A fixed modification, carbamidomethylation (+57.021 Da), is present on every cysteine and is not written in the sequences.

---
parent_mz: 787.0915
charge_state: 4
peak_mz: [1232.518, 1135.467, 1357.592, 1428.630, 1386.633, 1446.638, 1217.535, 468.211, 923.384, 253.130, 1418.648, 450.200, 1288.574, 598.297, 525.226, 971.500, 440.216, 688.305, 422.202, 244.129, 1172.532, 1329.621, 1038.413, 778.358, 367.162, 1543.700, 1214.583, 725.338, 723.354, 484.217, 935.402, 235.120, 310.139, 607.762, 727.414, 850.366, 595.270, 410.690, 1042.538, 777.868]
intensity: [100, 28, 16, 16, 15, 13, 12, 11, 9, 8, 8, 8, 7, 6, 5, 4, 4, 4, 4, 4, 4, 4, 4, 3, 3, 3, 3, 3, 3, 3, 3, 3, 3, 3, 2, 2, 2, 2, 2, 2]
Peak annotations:
mz,ion
310.139,internal-PPD
367.162,internal-PPDG
410.690,b(7)++
468.211,internal-PPDGT
484.217,b(4)+
525.226,b(10)++
607.762,y(12)-H2O++
688.305,b(14)++
850.366,y(17)++
923.384,y(9)+
935.402,b(8)+
1038.413,y(10)+
1135.467,y(11)+
1217.535,b(12)+
1232.518,y(12)+
1288.574,b(13)+
1357.592,b(14)-H2O+
1418.648,a(15)+
1428.630,b(15)-H2O+
1446.638,b(15)+
1543.700,b(16)+
Sequences that fit: {"DRPDAHQDGGPAASAPPDGTPPDGSGCVACGR": 0.90}
Modified residues: only the fixed ones; Elemental formula: C125H193N43O49S2; Theoretical neutral mass: 3144.3374 Da; Precursor error: -0.2 ppm; Share of listed intensity explained: 75%; Bonds covered: 13 of 31; Organism: Streptomyces rimosus; Neutral mass: 3144.337 Da

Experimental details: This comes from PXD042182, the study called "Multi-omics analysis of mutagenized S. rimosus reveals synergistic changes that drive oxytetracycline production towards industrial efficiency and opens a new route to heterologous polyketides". Taxonomy: Streptomyces rimosus subsp. rimosus. Sample details: material: cells. The digestion used trypsin. The mass spectrometer used for acquisition was Q Exactive HF. Note that fragments of known charge are reported as if singly charged.